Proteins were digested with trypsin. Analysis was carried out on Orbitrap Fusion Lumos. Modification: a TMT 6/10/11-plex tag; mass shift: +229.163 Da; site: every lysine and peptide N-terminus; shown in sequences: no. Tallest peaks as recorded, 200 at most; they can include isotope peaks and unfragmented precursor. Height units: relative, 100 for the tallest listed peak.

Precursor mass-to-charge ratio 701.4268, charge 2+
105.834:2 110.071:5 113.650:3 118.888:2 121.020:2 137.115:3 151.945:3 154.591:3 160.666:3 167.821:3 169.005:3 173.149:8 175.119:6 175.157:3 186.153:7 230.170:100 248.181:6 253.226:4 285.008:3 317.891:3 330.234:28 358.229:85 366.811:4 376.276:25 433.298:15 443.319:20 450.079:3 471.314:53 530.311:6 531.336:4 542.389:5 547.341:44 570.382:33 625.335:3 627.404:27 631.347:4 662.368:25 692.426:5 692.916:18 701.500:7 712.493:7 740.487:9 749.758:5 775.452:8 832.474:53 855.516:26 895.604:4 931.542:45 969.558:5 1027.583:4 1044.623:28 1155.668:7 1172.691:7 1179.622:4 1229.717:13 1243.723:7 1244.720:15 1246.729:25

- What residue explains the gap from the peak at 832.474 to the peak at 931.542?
  Measured gap 99.068 versus residue mass 99.068: a match to valine (V).

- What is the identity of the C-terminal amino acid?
  Lysine [K].

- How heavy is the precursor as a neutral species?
  It comes to 1400.839 Da, via (m/z − 1.00728) × 2.

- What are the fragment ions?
  m/z 376.28: y1
m/z 433.30: y2
m/z 547.34: y3
m/z 662.37: y4
m/z 775.45: y5
m/z 832.47: y6
m/z 931.54: y7
m/z 1044.62: y8
m/z 358.23: b1
m/z 471.31: b2
m/z 570.38: b3
m/z 627.40: b4
m/z 740.49: b5
m/z 855.52: b6
m/z 969.56: b7
m/z 530.31: y3-NH3
m/z 330.23: a1
m/z 443.32: a2
m/z 542.39: a3
m/z 712.49: a5
m/z 692.43: precursor-H2O++
m/z 692.92: precursor-NH3++
m/z 230.17: cleaved tag

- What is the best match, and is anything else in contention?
  QIVGIDNGK - 0.99

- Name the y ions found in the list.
  y1, y2, y3, y4, y5, y6, y7 and y8.